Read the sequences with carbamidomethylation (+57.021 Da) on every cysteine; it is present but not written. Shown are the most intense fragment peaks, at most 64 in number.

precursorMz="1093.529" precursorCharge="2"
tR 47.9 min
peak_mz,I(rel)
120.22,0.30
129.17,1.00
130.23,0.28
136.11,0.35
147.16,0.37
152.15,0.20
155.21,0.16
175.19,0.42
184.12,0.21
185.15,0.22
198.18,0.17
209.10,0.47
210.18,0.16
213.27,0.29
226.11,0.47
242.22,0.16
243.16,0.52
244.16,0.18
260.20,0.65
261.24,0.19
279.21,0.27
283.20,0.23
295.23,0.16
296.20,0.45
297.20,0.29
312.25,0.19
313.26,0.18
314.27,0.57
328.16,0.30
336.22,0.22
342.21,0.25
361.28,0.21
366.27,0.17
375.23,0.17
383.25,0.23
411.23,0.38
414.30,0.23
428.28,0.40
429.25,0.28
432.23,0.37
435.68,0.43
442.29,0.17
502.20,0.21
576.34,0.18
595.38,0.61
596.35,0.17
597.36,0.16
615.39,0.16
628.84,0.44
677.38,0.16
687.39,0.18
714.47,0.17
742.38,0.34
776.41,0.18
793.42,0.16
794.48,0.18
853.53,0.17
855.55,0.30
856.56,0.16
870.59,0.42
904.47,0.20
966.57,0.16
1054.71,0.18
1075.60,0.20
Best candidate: NKANPDDTFEAQLFYGDLK
ID confidence: secure
Modified residues: none; Calculated monoisotopic mass: 2185.0328 Da; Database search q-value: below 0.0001; Species: Escherichia coli; Observed mass: 2185.043 Da; Order not fixed by the main ion series: N1-K2, P5-E10, A11-Q12
Fragment matches: y1 at 147.16; y2 at 260.20; y3 at 375.23; y4 at 432.23; y5 at 595.38; y6 at 742.38; y7 at 855.55; y9 at 1054.71; b2 at 243.16; b3 at 314.27; b4 at 428.28; y1-H2O at 129.17; y2-H2O at 242.22; y4-H2O at 414.30; y8-NH3 at 966.57; b2-NH3 at 226.11; b3-H2O at 296.20; b4-NH3 at 411.23; Imm-F at 120.22; Imm-Y at 136.11; y5 isotope at 596.35

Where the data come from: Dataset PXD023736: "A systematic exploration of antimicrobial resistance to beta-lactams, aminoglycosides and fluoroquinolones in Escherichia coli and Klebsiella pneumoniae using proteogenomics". Sample: Escherichia coli. Recorded for this sample: material: cell pellet; medium: Mueller-Hinton II broth; time: overnight culture. enzyme=trypsin. Peptides were fragmented with HCD and the spectra were recorded on Orbitrap Fusion Lumos. Fragment m/z values are accurate only to about 0.5.